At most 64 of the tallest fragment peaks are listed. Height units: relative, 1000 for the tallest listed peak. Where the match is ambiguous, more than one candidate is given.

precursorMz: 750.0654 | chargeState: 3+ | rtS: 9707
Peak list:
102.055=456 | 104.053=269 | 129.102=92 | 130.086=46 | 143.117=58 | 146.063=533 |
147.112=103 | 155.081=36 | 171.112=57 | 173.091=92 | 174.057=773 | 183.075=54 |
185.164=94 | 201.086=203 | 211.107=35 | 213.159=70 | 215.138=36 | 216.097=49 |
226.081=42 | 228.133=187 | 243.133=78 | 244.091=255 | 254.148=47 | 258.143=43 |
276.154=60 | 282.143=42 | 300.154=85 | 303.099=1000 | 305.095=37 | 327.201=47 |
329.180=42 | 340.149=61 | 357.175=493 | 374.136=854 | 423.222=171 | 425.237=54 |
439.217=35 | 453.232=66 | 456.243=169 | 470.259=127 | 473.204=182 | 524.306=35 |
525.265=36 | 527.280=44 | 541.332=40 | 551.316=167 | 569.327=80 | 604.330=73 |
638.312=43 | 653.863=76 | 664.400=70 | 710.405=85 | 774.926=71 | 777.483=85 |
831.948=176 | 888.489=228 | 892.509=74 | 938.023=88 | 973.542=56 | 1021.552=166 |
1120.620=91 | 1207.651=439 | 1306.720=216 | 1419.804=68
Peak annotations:
147.112: y1
276.154: y2
423.222: y3
551.316: y4
664.400: y5
777.483: y6
892.509: y7
1021.552: y8
1120.620: y9
1207.651: y10
604.330: y10^2+
1306.720: y11
653.863: y11^2+
1419.804: y12
710.405: y12^2+
774.926: y13^2+
831.948: y14^2+
888.489: y15^2+
938.023: y16^2+
973.542: y17^2+
174.057: b1
303.099: b2
374.136: b3
473.204: b4
129.102: y1-H2O
130.086: y1-NH3
258.143: y2-H2O
146.063: a1
143.117: int AV-CO
171.112: int AV
173.091: int EA-CO
183.075: int EA-H2O
185.164: int VL-CO
201.086: int EA
213.159: int VL
215.138: int EL-CO
216.097: int NE-CO
226.081: int NE-H2O
228.133: int LN
243.133: int EL
244.091: int NE
282.143: int EAV-H2O
300.154: int EAV
327.201: int VLN
357.175: int LNE
456.243: int VLNE
470.259: int LNEL
102.055: immonium E
104.053: immonium M
Candidates:
1. [Acetyl]-MEAVLNELVSVEDLLKFEK (prob. 99%)
Modified residues: acetylation on the N-terminus | Theoretical neutral mass: 2247.1708 Da | Precursor mass error: +1.6 ppm | Bonds covered: 18 of 18 | Order taken from the database: none

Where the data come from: The biological source of the sample is Homo sapiens. The study follows nerve growth factor (NGF)-induced TrkA signaling over time in human neuroblastoma SH-SY5Y cells with tetracycline-inducible TrkA expression. Triple SILAC-labelled cells were stimulated with NGF for different times and analysed at the phosphoproteome, interactome and proteome level, in biological replicates. Each run mixes three time points, one per SILAC label. Experimental condition: strain: SH-SY5Y; material: cells; genotype: tetracycline-inducible TrkA expression, induced; treatment: NGF, unstimulated control (SILAC mix); method: Q Exactive, triple SILAC labelling; silac time points: 0, 10, 45 min. Proteolysis was carried out with trypsin. For these spectra the fragmentation method was HCD.